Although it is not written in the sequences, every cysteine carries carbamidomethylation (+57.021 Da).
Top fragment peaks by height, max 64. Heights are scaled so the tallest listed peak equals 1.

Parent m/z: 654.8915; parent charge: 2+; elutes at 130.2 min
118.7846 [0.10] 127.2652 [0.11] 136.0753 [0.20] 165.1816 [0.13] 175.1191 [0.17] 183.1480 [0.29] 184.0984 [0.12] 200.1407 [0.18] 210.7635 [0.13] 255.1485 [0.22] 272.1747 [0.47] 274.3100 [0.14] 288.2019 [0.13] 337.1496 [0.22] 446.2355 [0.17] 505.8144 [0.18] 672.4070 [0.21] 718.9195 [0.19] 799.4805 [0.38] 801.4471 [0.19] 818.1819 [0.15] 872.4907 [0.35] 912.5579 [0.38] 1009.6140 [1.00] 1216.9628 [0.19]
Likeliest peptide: WLPLNANVLLR
Est. probability: 0.99
PTMs: none; Molecular formula: C62H101N17O14; Matched intensity: 42%; Bonds covered: 5 of 10; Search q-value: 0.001; Protein: Antigen peptide transporter 2 (TAP2, Q03519); Location: 263-273; Taxon: Homo sapiens; Measured neutral mass: 1307.768 Da; Specificity: one end was not made by the enzyme
Identified fragments: {"175.1191": "y1", "288.2019": "y2", "799.4805": "y7", "912.5579": "y8", "1009.6140": "y9", "272.1747": "a2"}

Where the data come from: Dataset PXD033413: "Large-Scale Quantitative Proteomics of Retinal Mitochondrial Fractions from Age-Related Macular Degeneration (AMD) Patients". organism=Homo sapiens. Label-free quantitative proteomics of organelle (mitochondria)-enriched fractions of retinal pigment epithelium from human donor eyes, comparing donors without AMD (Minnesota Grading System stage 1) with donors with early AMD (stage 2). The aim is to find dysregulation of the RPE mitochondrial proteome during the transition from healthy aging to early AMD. Conditions of this sample: material: retinal pigment epithelium, organelle-enriched fraction; clinical group: early AMD (Minnesota Grading System stage 2). Enzymatic digestion was performed using trypsin. Acquired on Orbitrap Fusion Lumos.